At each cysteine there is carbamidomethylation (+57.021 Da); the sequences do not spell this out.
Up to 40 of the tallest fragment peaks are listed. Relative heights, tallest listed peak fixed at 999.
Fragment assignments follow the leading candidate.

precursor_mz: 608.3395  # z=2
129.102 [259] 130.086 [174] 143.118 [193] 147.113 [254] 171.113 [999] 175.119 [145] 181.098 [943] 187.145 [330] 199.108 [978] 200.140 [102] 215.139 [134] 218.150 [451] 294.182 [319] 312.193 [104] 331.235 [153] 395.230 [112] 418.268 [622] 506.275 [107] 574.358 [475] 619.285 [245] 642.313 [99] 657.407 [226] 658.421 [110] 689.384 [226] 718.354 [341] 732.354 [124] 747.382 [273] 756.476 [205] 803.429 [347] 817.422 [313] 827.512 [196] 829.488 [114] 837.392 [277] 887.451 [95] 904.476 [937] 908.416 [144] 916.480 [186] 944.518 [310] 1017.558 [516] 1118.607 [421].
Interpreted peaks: 129.102 [y1-H2O] | 130.086 [y1-NH3] | 147.113 [y1] | 171.113 [a2] | 181.098 [b2-H2O] | 187.145 [internal-TI-CO] | 199.108 [b2] | 200.140 [y2-H2O] | 215.139 [internal-TI] | 218.150 [y2] | 294.182 [b3-H2O] | 312.193 [b3] | 331.235 [y3] | 395.230 [b4-H2O] | 418.268 [y4] | 574.358 [y6] | 642.313 [b6] | 689.384 [y7] | 803.429 [y8] | 887.451 [y9-NH3] | 904.476 [y9] | 1017.558 [y10] | 1118.607 [y11]
Potential peptides:
  PTITNDGVSIAK [90%]
Mods: none
Monoisotopic mass: 1214.6507 Da
Precursor mass error: +11.3 ppm
Matched intensity: 72%
Cleavages seen: 10 of 11
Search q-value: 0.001
Observed mass: 1214.664 Da
Peptide ends: one end was not made by the enzyme
Order not shown by the fragments: G7-V8

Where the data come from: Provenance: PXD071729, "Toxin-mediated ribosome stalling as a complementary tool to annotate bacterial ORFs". The origin of the sample is Mycobacterium tuberculosis H37Rv. The enzyme used for digestion was trypsin. Instrument = Orbitrap Eclipse.